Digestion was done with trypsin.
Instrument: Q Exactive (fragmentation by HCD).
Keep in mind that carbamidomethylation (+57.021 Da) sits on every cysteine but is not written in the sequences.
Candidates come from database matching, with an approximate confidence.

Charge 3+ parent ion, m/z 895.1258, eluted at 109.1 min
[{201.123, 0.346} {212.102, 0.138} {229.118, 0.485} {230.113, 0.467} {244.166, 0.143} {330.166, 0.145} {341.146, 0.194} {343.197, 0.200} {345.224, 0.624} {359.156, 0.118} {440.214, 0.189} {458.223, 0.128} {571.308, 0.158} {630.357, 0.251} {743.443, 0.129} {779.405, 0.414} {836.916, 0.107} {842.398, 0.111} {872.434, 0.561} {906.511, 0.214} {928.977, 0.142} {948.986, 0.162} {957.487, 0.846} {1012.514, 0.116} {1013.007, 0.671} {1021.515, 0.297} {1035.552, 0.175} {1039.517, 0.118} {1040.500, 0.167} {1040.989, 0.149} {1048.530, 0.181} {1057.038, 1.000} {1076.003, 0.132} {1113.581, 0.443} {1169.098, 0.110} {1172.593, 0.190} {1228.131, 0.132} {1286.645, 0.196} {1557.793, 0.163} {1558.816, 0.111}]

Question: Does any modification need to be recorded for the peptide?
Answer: No modifications to list.

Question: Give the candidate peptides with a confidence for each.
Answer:
* VETQLAQGIADGTLNHEYLGIDGLR (prob. 0.99)

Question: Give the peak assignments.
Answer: 345.224 is y3, 630.357 is y6, 743.443 is y7, 906.511 is y8, 1035.552 is y9, 1172.593 is y10, 1286.645 is y11, 1557.793 is y14, 779.405 is y14++, 836.916 is y15++, 872.434 is y16++, 928.977 is y17++, 957.487 is y18++, 1021.515 is y19++, 1057.038 is y20++, 1113.581 is y21++, 1228.131 is y23++, 229.118 is b2, 330.166 is b3, 458.223 is b4, 571.308 is b5, 948.986 is y18-NH3++, 1012.514 is y19-H2O++, 1013.007 is y19-NH3++, 1048.530 is y20-NH3++, 1169.098 is y22-NH3++, 440.214 is b4-H2O, 201.123 is a2, 212.102 is TQ-H2O internal, 230.113 is TQ internal, 341.146 is ETQ-H2O internal, 343.197 is TQL internal, 359.156 is ETQ internal